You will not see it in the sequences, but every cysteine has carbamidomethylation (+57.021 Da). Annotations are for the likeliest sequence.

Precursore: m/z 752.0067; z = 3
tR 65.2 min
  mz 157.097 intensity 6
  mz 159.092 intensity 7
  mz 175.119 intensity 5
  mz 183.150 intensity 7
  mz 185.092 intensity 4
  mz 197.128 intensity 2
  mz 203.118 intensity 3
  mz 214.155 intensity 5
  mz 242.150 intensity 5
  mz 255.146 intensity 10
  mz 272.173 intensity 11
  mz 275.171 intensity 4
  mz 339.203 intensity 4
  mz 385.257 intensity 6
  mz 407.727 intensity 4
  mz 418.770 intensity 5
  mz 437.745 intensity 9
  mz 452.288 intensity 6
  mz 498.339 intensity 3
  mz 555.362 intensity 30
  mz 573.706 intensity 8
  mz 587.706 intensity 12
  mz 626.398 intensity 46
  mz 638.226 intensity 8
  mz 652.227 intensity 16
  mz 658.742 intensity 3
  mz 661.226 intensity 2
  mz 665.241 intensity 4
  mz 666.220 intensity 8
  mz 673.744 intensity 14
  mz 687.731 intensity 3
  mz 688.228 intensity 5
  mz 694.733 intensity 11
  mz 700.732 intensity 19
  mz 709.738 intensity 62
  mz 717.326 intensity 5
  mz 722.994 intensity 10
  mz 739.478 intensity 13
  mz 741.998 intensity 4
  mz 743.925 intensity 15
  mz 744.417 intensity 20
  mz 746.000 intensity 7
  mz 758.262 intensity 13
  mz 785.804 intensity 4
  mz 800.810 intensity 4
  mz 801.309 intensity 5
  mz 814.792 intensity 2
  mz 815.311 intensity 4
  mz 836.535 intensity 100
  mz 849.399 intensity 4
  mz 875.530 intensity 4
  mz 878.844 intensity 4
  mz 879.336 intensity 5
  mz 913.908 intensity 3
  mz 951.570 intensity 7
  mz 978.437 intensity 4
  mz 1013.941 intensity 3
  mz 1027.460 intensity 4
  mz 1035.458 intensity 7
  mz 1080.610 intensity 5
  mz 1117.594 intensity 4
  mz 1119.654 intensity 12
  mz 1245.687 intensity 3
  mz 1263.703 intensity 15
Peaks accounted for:
157.097	a2
159.092	imm W
175.119	y1
185.092	b2
242.150	internal LAG
255.146	y2-17
272.173	y2
339.203	internal PLAG
385.257	y3
418.770	y8^2
452.288	internal PLAGI
498.339	y4
555.362	y5
626.398	y6
722.994	y18^3
739.478	y7
746.000	p-18^3
836.535	y8
849.399	y14^2
913.908	y15^2
951.570	y9
978.437	y16^2
1035.458	y17^2
1080.610	y10
Best match: SPNEEYTWEEDPLAGIIPR, carrying a calcium ion in place of two protons (+37.947 Da) at an undetermined site (highly likely)
Protein match: Kinesin-like protein KIF11 (KIF11, P52732)
Residues: 120-138
Neutral mass: 2252.998 Da

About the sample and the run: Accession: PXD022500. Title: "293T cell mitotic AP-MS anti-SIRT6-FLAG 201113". The sample comes from Homo sapiens. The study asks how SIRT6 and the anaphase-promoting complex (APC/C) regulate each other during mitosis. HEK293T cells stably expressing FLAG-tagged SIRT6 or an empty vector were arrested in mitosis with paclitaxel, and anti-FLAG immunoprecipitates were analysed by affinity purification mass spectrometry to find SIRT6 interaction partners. Sample conditions: strain: HEK293T; material: cells; treatment: paclitaxel (mitotic arrest); time: mitosis; medium: DMEM with 10% fetal bovine serum; extract: anti-FLAG immunoprecipitation, in-gel digest. Proteins were cut into peptides with trypsin. MS2 spectra: HCD, acquired on Q Exactive HF.